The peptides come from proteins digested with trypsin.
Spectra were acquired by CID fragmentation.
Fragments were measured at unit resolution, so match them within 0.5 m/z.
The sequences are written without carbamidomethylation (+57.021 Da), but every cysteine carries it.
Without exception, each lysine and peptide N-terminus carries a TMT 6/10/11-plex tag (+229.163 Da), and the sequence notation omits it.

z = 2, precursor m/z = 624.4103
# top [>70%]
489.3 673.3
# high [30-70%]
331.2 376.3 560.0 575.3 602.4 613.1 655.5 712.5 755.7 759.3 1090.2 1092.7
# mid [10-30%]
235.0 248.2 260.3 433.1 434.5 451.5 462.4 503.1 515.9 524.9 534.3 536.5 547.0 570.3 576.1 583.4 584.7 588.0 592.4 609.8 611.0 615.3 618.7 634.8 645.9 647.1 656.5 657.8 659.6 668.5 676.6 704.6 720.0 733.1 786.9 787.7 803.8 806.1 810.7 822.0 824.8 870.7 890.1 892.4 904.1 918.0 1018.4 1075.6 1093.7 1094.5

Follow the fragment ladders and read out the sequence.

Converting the precursor at m/z 624.4103 (2+) to neutral mass gives 1246.806 Da.

y series | from C-terminus | start H2O + H+ (19.018):
y1 376.3: +357.3 = K(+229.16)
y2 489.3: +113.0 = L/I
y3 602.4: +113.1 = L/I
y4 673.3: +70.9 = A
Gap from the last y ion to MH+: 574.5 = an unresolved gap

b ladder as read from the N-terminus, with a proton (1.007) as the base:
b1 331.2: +330.2 = T with the terminal +229.16
b2 462.4: +131.2 = M
b3 575.3: +112.9 = L/I
b5 759.3: +184.0 = a gap that may be A + L/I, or P + S (this step gives no order)
Between the last b ion and the whole peptide (MH+ - H2O): 470.5 = a gap that may be K(+229.16) + L/I (this step gives no order)

The matched sequence, TMIAILK, has a theoretical mass of 1246.809 Da. The masses do not tell L from I, so that choice is not read from the ladders.

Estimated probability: 0.99
Peak labels:
* 376.3 = y1 +K
* 489.3 = y2 +L
* 602.4 = y3 +I
* 673.3 = y4 +A
* 331.2 = b1 +T
* 462.4 = b2 +M
* 575.3 = b3 +I
* 759.3 = b5 +AI
* 615.3 = precursor-H2O++
* 576.1 = b3 isotope